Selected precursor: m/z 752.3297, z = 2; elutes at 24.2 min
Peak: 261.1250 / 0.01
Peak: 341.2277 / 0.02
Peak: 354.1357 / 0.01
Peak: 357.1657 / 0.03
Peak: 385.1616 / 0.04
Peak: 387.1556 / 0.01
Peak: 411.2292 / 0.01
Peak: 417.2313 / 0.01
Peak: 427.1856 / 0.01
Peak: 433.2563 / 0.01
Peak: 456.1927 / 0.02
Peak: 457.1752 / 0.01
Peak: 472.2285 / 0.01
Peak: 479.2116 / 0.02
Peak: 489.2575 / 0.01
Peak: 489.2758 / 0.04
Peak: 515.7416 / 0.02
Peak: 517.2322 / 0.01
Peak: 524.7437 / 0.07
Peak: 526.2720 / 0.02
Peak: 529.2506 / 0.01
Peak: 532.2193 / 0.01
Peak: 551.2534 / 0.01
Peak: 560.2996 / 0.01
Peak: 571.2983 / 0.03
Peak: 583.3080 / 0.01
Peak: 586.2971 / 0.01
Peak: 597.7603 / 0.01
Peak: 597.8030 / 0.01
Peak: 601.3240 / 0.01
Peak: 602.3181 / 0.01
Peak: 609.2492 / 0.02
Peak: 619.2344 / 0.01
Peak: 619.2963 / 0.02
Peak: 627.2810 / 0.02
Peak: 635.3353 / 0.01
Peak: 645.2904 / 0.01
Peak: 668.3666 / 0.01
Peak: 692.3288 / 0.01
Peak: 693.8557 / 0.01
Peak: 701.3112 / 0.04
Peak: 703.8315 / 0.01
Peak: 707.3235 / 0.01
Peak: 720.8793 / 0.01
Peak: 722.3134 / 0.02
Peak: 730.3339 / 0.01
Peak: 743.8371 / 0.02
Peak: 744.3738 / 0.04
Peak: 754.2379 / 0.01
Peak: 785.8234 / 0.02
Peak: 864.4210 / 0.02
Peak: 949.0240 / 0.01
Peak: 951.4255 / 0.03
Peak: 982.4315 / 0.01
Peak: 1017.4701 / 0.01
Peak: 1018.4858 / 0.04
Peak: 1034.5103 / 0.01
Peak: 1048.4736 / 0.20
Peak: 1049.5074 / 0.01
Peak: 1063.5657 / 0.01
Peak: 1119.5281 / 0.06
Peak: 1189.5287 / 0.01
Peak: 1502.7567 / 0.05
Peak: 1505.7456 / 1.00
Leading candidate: C(+39.99)GALAPSGTSSGANDR (prob. 0.35)
Observed mass: 1502.645 Da
Peaks accounted for: {"y11+": 1048.4736, "y11++": 524.7437, "y12+": 1119.5281, "b4+": 385.1616, "y10+": 951.4255, "a4+": 357.1657, "b5+": 456.1927, "y11-H2O++": 515.7416, "y6+": 619.2963, "precursor-NH3++": 743.8371, "y3-NH3+": 387.1556, "y12-H2O++": 551.2534}

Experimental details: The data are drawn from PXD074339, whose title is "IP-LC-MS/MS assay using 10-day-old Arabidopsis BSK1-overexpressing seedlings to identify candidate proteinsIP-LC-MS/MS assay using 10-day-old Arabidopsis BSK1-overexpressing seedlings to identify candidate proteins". The sample comes from Arabidopsis thaliana. Sample conditions: material: seedlings; time: 10 days; extract: anti-GFP immunoprecipitation. Proteins were cut into peptides with trypsin. The measurements used timsTOF Pro as the mass spectrometer and CID for fragmentation.